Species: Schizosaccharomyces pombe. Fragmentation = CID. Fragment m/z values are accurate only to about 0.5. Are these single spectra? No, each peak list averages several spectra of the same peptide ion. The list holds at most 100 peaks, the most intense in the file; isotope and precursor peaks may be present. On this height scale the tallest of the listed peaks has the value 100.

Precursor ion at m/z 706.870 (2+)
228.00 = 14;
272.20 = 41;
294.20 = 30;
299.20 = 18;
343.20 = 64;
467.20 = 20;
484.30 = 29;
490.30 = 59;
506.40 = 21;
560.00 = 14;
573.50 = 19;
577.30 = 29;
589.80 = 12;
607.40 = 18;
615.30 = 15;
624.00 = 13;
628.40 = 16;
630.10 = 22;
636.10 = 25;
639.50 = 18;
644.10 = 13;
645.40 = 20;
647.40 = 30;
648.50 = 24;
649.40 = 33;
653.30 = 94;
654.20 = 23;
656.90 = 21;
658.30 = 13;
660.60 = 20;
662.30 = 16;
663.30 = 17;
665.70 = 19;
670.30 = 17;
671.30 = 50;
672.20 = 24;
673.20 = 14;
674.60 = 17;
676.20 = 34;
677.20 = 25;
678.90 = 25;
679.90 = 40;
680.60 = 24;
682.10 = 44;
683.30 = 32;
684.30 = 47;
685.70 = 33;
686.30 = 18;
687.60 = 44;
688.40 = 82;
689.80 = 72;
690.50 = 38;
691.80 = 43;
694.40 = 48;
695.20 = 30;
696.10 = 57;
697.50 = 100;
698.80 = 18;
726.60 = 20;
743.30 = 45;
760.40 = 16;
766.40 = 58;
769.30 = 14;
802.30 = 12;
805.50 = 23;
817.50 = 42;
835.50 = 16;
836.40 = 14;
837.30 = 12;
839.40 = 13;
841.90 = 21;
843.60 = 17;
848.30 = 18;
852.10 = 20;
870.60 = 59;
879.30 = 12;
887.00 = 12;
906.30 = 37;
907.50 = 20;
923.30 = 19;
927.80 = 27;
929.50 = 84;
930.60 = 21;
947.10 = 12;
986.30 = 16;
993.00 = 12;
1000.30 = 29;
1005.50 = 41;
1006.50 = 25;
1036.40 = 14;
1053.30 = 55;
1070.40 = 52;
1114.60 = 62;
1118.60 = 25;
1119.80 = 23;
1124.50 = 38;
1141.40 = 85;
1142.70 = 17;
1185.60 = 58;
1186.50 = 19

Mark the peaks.
272.20 y2 +PR, 343.20 y3 +A, 490.30 y4 +F, 653.30 y5 +Y, 766.40 y6 +L, 929.50 y7 +Y, 1114.60 y9 +NA, 1185.60 y10 +A, 228.00 b2 +NL, 299.20 b3 +A, 484.30 b5 +NA, 647.40 b6 +Y, 760.40 b7 +L, 1070.40 b9 +YF, 467.20 b5-NH3, 654.20 y5 M+1, 930.60 y7 M+1, 1186.50 y10 M+1

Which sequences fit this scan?
#1 NLANAYLYFAPR, confident

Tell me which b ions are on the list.
b2, b3, b5, b6, b7 and b9.

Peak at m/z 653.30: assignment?
Peak m/z 653.30 -> y5: the last 5 residues (YFAPR), charge 1+.